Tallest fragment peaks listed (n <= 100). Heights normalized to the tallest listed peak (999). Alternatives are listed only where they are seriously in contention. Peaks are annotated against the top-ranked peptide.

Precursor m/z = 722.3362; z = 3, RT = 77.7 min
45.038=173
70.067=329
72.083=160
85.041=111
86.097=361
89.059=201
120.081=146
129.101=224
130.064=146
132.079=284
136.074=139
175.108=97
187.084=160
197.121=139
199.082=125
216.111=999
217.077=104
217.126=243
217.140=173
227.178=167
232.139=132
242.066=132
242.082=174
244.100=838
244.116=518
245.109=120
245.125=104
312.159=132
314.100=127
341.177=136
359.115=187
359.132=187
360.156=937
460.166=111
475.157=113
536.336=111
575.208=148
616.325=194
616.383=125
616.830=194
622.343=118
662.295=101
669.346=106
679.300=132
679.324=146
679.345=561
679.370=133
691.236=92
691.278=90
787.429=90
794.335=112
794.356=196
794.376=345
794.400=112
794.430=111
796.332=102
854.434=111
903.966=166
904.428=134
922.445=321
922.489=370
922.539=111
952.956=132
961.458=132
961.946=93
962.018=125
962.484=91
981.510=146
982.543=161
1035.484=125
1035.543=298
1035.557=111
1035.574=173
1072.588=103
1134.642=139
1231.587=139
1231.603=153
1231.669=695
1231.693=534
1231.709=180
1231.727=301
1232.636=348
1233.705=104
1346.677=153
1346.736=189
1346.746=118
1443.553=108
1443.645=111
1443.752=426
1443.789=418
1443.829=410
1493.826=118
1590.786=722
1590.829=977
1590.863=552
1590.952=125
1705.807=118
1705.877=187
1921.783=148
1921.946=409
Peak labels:
immonium P: 70.067
immonium V: 72.083
immonium L/I: 86.097
immonium F: 120.081
immonium Y: 136.074
a2: 216.111
y2: 232.139
b2: 244.116
int. DPV: 312.159
b3: 359.132
int. DPF: 360.156
b4: 460.166
b5: 575.208
y11 2+: 616.325
y11 2+ M+1: 616.830
y5: 622.343
y6: 679.345
y14-NH3 2+: 787.429
y7: 794.376
y16 2+: 903.966
y8-H2O: 904.428
y8: 922.489
y17-NH3 2+: 952.956
y17 2+: 961.458
y17 2+ M+1: 961.946
y9: 1035.557
y10: 1134.642
y11: 1231.669
y12: 1346.677
y13: 1493.826
y14: 1590.829
y15: 1705.877
y17: 1921.946
Putative peptide: GWDTDPFDPVIKDGNLYGR (prob. 0.99)
Modified residues: none | Formula: C98H141N25O31 | Calculated monoisotopic mass: 2164.0225 Da | Precursor error: -16.5 ppm | Share of listed intensity explained: 43% | Cleavages seen: 14 of 18 | Protein match: Peptidase V, Metallo peptidase, MEROPS family M20A (Lreu_1291, A5VL24) | Protein positions: 95-113

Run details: Peptides were generated by digestion with trypsin. These spectra were measured on TripleTOF 5600.